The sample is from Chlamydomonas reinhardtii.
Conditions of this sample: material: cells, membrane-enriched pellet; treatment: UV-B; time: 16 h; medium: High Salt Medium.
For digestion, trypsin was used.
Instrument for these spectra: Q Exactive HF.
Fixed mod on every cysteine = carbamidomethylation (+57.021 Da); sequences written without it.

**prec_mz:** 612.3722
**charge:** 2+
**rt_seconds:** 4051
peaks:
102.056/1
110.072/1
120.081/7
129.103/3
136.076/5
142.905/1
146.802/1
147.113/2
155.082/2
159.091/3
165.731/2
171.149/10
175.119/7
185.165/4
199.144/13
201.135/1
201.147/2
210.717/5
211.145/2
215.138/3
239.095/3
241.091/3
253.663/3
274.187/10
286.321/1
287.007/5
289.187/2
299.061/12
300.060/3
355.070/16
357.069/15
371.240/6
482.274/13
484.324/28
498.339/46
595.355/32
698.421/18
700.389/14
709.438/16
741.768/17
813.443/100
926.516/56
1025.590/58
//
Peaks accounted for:
ion	m/z
a2	171.149
y1	175.119
b2	199.144
internal LP	211.145
y2	274.187
y3	371.240
y4	484.324
y6	698.421
y7	813.443
y9	1025.590
Assignment: VVVLDVDLPVR (confident, 99%)
PTMs: none | Elemental formula: C56H98N14O16 | Calculated monoisotopic mass: 1222.7285 Da | Mass error: +1.1 ppm | Explained intensity: 45% | From protein: CBS domain-containing protein (CHLRE_12g484350v5, A0A2K3D1M9) | Protein positions: 294-304 | Taxon: Chlamydomonas reinhardtii